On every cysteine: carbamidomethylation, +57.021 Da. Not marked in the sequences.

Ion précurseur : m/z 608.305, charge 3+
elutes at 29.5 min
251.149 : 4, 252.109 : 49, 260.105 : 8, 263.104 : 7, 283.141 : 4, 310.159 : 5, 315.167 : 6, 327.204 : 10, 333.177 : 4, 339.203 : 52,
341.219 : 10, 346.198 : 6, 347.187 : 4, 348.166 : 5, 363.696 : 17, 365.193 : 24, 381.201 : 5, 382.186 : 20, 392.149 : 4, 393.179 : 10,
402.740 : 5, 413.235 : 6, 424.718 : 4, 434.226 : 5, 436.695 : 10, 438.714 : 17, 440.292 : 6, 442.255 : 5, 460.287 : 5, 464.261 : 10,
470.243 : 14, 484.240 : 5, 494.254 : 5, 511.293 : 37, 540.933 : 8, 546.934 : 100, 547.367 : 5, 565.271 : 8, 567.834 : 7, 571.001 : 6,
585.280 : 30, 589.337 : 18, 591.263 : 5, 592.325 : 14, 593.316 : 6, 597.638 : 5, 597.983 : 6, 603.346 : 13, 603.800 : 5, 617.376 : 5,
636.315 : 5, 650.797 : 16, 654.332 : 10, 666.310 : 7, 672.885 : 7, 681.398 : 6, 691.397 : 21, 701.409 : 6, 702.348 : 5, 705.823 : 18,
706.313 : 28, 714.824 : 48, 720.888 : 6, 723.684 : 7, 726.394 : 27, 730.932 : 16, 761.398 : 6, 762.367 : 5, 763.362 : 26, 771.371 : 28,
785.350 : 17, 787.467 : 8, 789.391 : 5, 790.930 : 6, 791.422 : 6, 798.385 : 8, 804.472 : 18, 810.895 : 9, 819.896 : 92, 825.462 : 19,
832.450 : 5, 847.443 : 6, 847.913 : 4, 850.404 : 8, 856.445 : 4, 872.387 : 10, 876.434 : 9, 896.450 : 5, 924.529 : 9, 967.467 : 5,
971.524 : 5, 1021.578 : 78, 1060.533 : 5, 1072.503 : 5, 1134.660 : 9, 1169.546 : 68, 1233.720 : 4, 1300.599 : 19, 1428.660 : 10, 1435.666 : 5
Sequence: unidentified
Observed mass: 1821.893 Da

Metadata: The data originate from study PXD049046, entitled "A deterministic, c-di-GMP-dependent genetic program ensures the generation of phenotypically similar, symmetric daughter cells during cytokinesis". The sample material stems from Myxococcus xanthus. Protease: trypsin. Instrument = Orbitrap Exploris 480; fragmentation = HCD.